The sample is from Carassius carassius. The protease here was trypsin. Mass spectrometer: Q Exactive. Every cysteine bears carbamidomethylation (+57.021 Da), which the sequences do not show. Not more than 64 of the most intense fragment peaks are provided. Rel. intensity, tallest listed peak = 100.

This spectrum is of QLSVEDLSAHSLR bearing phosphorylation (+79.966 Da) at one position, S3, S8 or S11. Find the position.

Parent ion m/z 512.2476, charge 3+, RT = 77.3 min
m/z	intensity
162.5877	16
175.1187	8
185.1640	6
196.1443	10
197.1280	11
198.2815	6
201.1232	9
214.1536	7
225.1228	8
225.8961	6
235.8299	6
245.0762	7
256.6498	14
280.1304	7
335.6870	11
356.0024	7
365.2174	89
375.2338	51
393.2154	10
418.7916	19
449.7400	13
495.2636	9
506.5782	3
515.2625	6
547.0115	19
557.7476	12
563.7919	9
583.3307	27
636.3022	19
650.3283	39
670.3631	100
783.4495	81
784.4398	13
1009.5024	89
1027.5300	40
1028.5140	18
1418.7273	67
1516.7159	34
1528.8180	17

The assignment to S3 agrees with y6 at 670.3631, y7 at 783.4495 and y9 at 1027.5300, while the assignment to S8 does not. S3, not S11, is consistent with y3 at 375.2338, y6 at 670.3631 and y7 at 783.4495. The residue carrying it is S3: QLS[Phospho]VEDLSAHSLR.

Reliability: 99%
Peak labels:
* 175.12 = y1
* 375.23 = y3
* 256.65 = y4++
* 583.33 = y5
* 670.36 = y6
* 335.69 = y6++
* 783.45 = y7
* 449.74 = y8++
* 1027.53 = y9
* 563.79 = y10++
* 495.26 = y4-NH3
* 1009.50 = y9-H2O
* 225.12 = b2-NH3
* 214.15 = a2
* 506.58 = precursor-NH3+++
* 201.12 = internal LS
* 245.08 = internal ED